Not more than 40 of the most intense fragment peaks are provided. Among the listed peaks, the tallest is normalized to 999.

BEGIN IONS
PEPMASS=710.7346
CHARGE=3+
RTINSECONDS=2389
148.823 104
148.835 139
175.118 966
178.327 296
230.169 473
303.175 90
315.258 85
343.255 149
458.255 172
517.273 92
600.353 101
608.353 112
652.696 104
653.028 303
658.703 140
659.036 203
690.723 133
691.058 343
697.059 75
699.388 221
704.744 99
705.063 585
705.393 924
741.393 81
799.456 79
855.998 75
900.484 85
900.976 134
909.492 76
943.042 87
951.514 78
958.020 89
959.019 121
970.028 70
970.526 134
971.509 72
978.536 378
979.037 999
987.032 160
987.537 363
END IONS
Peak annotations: 175.118 is y1, 705.393 is p-NH3+++ M+1, 705.063 is p-NH3+++, 230.169 is whole tag, 978.536 is b12++, 458.255 is y7++, 343.255 is b1, 970.526 is b12-NH3++ M+1, 608.353 is b6++, 600.353 is b3, 704.744 is p-H2O+++, 517.273 is y4, 315.258 is a1, 970.028 is b12-NH3++
Peptide: [+229.1629]-LQEK[+229.1629]EELRELNDR
Assignment confidence: fairly confident, 90%
Other contenders: none close
Modifications: a TMT 6/10/11-plex tag on the N-terminus and a TMT 6/10/11-plex tag on K4 | Molecular formula: C85[13C]8H158N24[15N]2O30 | Precursor error: -1.2 ppm | Matched intensity: 48% | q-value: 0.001 | Order not fixed by the main ion series: Q2-E3, K4-E6, L7-E9, L10-D12

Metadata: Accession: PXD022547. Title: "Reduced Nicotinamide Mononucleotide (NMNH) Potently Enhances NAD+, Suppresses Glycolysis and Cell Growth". Taxon: Homo sapiens. Peptides were produced with trypsin as the protease. Setup: Orbitrap Fusion Lumos, HCD.